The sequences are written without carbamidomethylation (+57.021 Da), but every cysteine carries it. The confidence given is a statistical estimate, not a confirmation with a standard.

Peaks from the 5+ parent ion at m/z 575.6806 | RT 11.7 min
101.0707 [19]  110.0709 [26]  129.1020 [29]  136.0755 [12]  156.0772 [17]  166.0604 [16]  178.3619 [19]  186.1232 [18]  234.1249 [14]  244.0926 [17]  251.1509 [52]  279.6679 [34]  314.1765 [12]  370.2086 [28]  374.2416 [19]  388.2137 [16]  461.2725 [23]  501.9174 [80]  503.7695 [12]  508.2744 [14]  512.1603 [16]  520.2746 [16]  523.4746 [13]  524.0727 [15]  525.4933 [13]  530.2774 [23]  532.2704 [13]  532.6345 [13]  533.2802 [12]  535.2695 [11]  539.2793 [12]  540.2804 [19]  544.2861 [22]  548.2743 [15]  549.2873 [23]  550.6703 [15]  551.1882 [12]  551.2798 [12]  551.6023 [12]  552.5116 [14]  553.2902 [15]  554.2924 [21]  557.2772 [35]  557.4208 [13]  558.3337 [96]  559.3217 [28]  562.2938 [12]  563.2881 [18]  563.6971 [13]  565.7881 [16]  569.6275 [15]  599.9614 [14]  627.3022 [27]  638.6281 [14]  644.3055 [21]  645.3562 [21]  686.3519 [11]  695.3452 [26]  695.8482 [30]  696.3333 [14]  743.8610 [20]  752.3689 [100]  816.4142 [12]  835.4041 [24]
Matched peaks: 101.0707 = Imm-Q, 110.0709 = Imm-H, 186.1232 = internal KG, 244.0926 = internal QD, 251.1509 = b2, 279.6679 = y6^2, 314.1765 = y7-H2O^2, 370.2086 = internal PSGK, 374.2416 = y4, 388.2137 = b3, 461.2725 = y5, 501.9174 = b14^3, 558.3337 = y6, 563.2881 = b16^3, 644.3055 = b18^3, 645.3562 = y7, 686.3519 = b13-H2O^2, 695.3452 = b13^2, 695.8482 = b13^2 isotope, 743.8610 = b14-NH3^2, 752.3689 = b14^2, 816.4142 = y9, 835.4041 = b16-H2O^2
Suggested sequence: IHHKGGQAHHGTQNPSQDQGNSPSGKGL (90%)
PTMs: none
Mass error: +0.0 ppm
Explained intensity: 52%
Species: Homo sapiens
Observed mass: 2873.367 Da
Specificity: one end was not made by the enzyme
Order taken from the database: I1-H2, K4-Q13, P15-S16, Q17-D18, G20-N21, G25-L28

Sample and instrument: In terms of species, the sample is from Homo sapiens. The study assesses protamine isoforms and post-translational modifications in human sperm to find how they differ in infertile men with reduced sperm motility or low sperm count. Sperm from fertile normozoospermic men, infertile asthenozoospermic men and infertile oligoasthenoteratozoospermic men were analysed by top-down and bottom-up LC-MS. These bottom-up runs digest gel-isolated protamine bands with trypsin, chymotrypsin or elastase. Hypotonic sperm lysis, reduction/alkylation, HCl acid extraction and TCA precipitation of protamines; SDS-PAGE protamine 1/2 bands digested with trypsin, chymotrypsin or elastase; nanoLC C18 30 min gradient, Orbitrap Fusion Lumos data-dependent MS/MS. Experimental condition: material: sperm; extract: acid-extracted protamines, gel bands of protamine 1 and 2. The protein sample was treated with chymotrypsin for digestion. The measurements were made on Orbitrap Fusion Lumos.